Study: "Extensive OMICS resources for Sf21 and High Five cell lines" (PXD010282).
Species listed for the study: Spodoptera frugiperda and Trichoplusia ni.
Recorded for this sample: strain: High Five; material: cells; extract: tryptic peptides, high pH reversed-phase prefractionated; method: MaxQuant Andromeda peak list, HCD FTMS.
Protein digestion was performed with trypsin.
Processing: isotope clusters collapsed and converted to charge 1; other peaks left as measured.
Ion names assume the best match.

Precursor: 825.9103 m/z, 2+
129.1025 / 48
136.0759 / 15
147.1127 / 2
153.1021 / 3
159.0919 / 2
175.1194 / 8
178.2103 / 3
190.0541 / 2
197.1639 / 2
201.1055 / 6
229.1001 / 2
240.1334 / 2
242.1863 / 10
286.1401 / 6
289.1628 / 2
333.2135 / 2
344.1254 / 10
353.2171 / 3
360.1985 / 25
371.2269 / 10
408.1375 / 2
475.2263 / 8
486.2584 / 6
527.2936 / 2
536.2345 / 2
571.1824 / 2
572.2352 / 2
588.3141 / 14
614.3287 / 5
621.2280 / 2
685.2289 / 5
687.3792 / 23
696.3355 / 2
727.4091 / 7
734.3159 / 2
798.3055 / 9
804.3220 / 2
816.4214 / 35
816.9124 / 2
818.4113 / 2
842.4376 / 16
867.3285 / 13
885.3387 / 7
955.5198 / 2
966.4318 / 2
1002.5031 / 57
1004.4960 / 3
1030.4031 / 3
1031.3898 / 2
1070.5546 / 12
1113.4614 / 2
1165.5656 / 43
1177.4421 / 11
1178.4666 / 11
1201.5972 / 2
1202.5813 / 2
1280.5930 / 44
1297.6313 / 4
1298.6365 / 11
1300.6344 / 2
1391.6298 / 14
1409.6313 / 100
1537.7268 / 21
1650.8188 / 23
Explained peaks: y1 +R at 175.1194 | y2 +N at 289.1628 | y3 +A at 360.1985 | y4 +D at 475.2263 | y5 +L at 588.3141 | y6 +V at 687.3792 | y7 +E at 816.4214 | y8 +W at 1002.5031 | y9 +Y at 1165.5656 | y10 +D at 1280.5930 | y11 +E at 1409.6313 | y12 +K at 1537.7268 | b2 +LK at 242.1863 | b3 +E at 371.2269 | b4 +D at 486.2584 | y11-H2O at 1391.6298 | b3-H2O at 353.2171 | precursor-H2O^2 at 816.9124 | precursor at 1650.8188 | int(EDY) at 408.1375 | int(KEDY) at 536.2345 | imm. Y at 136.0759 | imm. W at 159.0919
Leading candidate: LKEDYWEVLDANR (prob. 99%)
Mods: none | Calculated mass: 1649.8049 Da | Precursor error: +0.7 ppm | Share of listed intensity explained: 67% | Backbone bonds with an ion: 12 of 12 | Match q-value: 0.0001 | Species: Trichoplusia ni | Neutral mass: 1649.806 Da | Order taken from the database: none